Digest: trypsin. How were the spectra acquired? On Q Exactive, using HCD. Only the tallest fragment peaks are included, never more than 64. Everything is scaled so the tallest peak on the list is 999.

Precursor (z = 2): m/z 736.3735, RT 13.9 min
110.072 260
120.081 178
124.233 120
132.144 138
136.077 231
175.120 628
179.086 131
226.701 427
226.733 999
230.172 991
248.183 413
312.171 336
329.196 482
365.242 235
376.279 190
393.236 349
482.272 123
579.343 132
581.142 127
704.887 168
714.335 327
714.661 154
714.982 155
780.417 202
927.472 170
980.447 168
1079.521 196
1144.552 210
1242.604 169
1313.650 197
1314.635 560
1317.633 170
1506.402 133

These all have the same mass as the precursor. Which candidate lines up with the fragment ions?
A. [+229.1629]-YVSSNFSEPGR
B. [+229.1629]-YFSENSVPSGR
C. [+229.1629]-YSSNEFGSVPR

A, peptide [+229.1629]-YVSSNFSEPGR. Matched b and y ions per candidate: 7 for A, 3 for B and 3 for C.

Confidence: 0.90
Fragment annotation: intact tag at 230.172, y1 at 175.120, y3 at 329.196, b1 at 393.236, y3-NH3 at 312.171, a1 at 365.242, imm. Y at 136.077, b5 at 780.417, y10 at 1079.521, imm. F at 120.081, y9 at 980.447, b3 at 579.343